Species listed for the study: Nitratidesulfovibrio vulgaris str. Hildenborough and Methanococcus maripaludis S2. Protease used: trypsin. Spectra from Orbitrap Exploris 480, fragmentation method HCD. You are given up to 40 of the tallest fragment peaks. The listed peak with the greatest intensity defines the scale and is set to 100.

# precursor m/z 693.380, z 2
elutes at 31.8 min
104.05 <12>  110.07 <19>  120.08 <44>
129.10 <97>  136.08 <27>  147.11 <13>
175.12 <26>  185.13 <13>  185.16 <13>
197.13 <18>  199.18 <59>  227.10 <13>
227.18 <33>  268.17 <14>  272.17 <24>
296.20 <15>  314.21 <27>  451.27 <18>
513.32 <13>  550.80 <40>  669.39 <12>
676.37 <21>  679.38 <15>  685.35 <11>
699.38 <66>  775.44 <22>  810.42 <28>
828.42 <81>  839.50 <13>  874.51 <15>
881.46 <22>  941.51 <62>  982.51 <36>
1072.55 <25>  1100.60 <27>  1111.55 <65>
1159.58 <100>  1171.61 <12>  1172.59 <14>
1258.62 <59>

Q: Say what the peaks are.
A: 175.12: y1 +R | 272.17: y2 +P | 699.38: y6 | 828.42: y7 +E | 941.51: y8 +L | 1072.55: y9 +M | 1159.58: y10 +S | 227.18: b2 +LL | 314.21: b3 +S | 810.42: y7-H2O | 296.20: b3-H2O | 199.18: a2 | 104.05: Imm-M

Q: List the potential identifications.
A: LLSMLEGEQLPR
Estimated confidence: 0.99
Alternatives: none close
Apparently also in the isolation window: KFETAMLDYLR (2+), giving 451.27: y3 | 679.38: y5 | 881.46: y7 | 982.51: y8 | 1111.55: y9 | 1258.62: y10